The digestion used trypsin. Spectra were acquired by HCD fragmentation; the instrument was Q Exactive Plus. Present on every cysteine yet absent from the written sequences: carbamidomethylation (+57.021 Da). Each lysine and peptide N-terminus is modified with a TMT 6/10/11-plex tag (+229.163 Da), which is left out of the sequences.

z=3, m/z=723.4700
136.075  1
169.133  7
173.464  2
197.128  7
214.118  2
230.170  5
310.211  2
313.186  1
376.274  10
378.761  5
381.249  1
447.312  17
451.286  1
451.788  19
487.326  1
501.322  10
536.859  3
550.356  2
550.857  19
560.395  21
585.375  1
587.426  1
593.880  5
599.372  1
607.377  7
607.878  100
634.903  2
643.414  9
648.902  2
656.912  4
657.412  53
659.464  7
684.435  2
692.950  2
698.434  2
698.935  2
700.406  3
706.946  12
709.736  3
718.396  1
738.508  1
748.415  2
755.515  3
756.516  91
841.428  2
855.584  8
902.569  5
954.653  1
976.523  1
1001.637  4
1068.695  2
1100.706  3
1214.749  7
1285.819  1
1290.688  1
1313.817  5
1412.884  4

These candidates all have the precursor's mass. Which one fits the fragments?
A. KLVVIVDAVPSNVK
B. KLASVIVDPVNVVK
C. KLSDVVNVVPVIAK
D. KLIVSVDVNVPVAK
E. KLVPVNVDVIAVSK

Option C. b and y ions matched to peaks: 2 for A, 2 for B, 22 for C, 3 for D and 2 for E.

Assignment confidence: 99%
Fragment matches:
int. VP-CO: 169.133
int. VP: 197.128
int. VN: 214.118
whole tag: 230.170
int. PVI: 310.211
int. VVN: 313.186
y1: 376.274
y5++: 378.761
int. PVIA: 381.249
y2: 447.312
b4++: 451.788
b5++: 501.322
b6++: 550.857
y3: 560.395
b1: 587.426
b7++: 607.878
b8-NH3++: 648.902
b8++: 657.412
y4: 659.464
b9-NH3++: 698.434
b9-NH3++ iso1: 698.935
b9++: 706.946
y5: 756.516
y6: 855.584
b4: 902.569
y7: 954.653
b5: 1001.637
y8: 1068.695
b6: 1100.706
b7: 1214.749
a8: 1285.819
b8: 1313.817
b9: 1412.884